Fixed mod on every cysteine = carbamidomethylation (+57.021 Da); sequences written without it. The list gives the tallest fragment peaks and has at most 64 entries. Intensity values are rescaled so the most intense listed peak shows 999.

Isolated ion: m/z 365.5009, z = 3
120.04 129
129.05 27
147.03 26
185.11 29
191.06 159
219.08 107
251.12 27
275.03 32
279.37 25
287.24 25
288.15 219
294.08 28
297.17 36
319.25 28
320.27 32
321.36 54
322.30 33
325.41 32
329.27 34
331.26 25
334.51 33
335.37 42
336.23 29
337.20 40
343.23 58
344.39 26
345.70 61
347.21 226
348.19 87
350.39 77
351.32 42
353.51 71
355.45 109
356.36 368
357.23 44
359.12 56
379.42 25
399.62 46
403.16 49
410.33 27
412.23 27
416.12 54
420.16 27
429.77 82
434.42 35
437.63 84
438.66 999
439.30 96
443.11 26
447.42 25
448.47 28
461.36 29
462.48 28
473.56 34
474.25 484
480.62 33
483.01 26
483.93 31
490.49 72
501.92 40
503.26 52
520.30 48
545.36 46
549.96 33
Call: FAADDYHQK [high, 99%]
Calculated monoisotopic mass: 1093.4829 Da | Precursor error: -1.8 ppm | Matched intensity: 45% | Backbone bonds with an ion: 5 of 8 | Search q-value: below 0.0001 | Source protein: Aspartate carbamoyltransferase catalytic subunit (pyrB, A6QGA1) | Position in protein: 224-232 | Residues whose order the peaks leave open: A3-D5, H7-Q8
Fragment matches: 120.04 -> imm F, 147.03 -> y1, 191.06 -> a2, 219.08 -> b2, 288.15 -> y4 2+, 412.23 -> y3, 429.77 -> y7-H2O 2+, 438.66 -> y7 2+, 474.25 -> y8 2+, 520.30 -> b5

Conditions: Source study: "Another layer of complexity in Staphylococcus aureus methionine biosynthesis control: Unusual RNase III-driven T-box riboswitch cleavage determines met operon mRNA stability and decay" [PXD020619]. The sample was obtained from Staphylococcus aureus subsp. aureus str. Newman. Digestion: trypsin. Fragmentation used: CID. Low-resolution MS/MS; allow 0.5 m/z on fragment masses.